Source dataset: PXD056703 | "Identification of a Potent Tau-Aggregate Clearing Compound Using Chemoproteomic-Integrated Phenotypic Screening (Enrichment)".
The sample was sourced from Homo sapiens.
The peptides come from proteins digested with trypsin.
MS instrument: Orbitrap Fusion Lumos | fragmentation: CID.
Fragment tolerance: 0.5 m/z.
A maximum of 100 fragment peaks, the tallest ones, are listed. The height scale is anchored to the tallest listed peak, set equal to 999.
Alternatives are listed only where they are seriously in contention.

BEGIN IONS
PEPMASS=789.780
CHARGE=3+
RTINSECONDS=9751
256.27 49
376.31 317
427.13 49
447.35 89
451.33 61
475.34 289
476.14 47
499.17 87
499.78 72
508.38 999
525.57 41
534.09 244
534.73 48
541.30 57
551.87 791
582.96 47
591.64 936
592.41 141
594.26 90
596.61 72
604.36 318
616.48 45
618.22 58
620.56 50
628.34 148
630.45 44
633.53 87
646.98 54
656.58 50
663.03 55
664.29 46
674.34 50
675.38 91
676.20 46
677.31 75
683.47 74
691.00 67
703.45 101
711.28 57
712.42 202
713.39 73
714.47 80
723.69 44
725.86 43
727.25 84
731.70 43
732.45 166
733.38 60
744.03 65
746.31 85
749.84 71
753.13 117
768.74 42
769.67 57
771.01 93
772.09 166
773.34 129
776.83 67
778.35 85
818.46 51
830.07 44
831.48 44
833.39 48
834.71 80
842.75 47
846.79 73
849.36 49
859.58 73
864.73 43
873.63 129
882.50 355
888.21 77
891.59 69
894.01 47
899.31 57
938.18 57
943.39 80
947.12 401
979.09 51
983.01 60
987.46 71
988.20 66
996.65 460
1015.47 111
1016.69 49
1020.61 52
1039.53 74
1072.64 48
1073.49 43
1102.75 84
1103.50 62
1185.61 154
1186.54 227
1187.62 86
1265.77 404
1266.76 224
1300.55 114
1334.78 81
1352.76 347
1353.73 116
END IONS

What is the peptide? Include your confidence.
SLQELFLAHILSPWGAEVK(+229.16) - very strong

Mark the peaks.
ion	m/z
y1	376.31
y2	475.34
y7++	508.38
y8++	551.87
y3	604.36
b11++	633.53
y4	675.38
y4 isotope	676.20
y5-H2O	714.47
y5	732.45
b14++	818.46
b7	831.48
b16-H2O++	873.63
b16++	882.50
b17++	947.12
b18++	996.65
y7	1015.47
b9	1039.53
y8	1102.75
b11	1265.77
b11 isotope	1266.76
b12-H2O	1334.78
b12	1352.76
b12 isotope	1353.73

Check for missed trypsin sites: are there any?
It has none.

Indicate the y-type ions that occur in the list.
y1, y2, y3, y4, y5, y7 and y8.

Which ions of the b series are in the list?
b7, b9, b11, b12, b14, b16, b17 and b18.